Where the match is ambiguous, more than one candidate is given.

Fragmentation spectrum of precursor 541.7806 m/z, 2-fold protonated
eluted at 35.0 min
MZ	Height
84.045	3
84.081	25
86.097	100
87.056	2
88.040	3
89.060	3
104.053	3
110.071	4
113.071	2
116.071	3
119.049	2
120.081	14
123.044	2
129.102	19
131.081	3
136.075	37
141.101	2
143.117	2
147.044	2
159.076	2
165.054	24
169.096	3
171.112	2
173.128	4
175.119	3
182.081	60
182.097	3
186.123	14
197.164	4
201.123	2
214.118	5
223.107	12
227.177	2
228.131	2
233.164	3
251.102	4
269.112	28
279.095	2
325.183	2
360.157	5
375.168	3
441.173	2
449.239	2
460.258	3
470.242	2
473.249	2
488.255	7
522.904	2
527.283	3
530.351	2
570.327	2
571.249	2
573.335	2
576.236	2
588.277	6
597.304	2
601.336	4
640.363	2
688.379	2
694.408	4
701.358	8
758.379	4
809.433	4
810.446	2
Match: NVKMDILSY (high)
Modified residues: none; Calculated monoisotopic mass: 1081.5478 Da; Precursor mass error: -1.0 ppm; Intensity explained: 66%; Cleavages seen: 6 of 8; Source protein: Glutathione peroxidase 3 (GPX3, P22352); Taxon: Homo sapiens; Observed mass: 1081.547 Da
Peak assignments: 182.081: y_1, 269.112: y_2, 214.118: b_2, 473.249: b_4, 588.277: b_5, 701.358: b_6, 251.102: y_2-H2O, 325.183: b_3-NH3, 571.249: b_5-NH3, 87.056: a_1, 186.123: a_2, 173.128: int(LS-CO), 201.123: int(LS), 227.177: int(IL), 360.157: int(MDI), 375.168: int(KMD), 488.255: int(KMDI), 84.081: immonium K-NH3, 86.097: immonium L/I, 88.040: immonium D, 104.053: immonium M, 136.075: immonium Y

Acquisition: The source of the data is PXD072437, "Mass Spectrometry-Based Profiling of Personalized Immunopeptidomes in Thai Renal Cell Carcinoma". Source organism: Homo sapiens. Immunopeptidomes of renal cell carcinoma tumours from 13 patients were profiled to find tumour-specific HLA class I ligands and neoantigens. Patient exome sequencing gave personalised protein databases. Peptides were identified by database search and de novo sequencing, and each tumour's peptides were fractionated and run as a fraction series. The sample: material: kidney tumour tissue; clinical group: renal cell carcinoma; extract: HLA class I immunopeptides (W6/32 immunoprecipitation); fraction: 5. Proteolytic digestion was not part of the sample preparation. Instrument of acquisition: Q Exactive HF.